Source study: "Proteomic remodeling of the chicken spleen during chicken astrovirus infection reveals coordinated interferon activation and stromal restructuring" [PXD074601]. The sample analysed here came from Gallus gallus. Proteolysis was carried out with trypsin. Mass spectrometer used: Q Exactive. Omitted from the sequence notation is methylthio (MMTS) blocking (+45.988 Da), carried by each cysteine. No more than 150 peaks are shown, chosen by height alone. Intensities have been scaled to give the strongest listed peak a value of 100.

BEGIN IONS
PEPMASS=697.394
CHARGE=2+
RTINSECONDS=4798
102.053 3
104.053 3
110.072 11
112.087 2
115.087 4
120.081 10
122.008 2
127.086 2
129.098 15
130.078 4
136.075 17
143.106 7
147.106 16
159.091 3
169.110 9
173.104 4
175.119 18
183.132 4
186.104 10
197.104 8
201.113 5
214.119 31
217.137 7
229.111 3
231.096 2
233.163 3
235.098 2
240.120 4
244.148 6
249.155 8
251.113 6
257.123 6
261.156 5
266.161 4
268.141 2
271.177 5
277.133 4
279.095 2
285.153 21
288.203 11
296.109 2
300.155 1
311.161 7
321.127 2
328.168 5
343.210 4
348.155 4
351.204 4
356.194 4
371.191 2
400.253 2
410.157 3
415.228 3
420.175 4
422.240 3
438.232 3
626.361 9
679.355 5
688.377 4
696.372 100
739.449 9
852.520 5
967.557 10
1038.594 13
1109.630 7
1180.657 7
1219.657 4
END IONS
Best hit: VNAAADLITQIHK
Certainty: confident
Competing matches: none found
PTMs: none
Theoretical neutral mass: 1392.7725 Da
Explained intensity: 28%
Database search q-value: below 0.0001
Protein: Fatty acid synthase (FASN, P12276)
Residues: 2398-2410
Protein's organism: Gallus gallus
Residues whose order the peaks leave open: V1-N2, T9-K13
Annotation:
mz,ion
110.072,H immonium
214.119,b2
257.123,internal-NAA
266.161,y2-H2O
285.153,b3
300.155,internal-ADL
356.194,b4
371.191,internal-AADL
626.361,y5
688.377,prec-H2O++
739.449,y6
852.520,y7
967.557,y8
1038.594,y9
1109.630,y10
1180.657,y11